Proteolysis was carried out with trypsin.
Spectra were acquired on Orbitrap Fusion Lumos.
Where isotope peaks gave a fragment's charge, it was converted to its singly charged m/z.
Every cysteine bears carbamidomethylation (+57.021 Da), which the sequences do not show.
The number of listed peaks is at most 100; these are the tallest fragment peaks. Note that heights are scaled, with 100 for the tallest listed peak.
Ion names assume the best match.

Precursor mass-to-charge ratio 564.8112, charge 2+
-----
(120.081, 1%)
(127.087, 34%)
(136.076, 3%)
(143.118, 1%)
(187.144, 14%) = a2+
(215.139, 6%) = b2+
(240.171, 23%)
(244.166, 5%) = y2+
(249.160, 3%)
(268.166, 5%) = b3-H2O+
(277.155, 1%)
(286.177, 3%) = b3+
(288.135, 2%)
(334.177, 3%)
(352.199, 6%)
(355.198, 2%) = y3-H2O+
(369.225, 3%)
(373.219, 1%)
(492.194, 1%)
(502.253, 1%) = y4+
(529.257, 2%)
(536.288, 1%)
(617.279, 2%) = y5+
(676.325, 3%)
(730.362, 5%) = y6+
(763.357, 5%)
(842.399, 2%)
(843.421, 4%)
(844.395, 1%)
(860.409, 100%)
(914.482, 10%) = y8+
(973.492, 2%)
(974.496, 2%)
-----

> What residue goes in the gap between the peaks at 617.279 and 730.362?
They sit 113.083 apart, and that matches leucine or isoleucine (L/I) (residue mass 113.084).

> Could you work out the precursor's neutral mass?
From (m/z − 1.00728) × 2 we get 1127.608 Da.

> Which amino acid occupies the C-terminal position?
Lysine, symbol K.

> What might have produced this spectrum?
1) TLALLDEEPK (confidence 0.99)

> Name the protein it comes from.
Replication factor C subunit 1 (Rfc1, P35601), residues 227 to 236.

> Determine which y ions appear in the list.
y2, y4, y5, y6 and y8.

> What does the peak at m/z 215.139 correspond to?
Ion: b2+. m/z: 215.139. Corresponds to the first 2 residues (TL), charge 1+.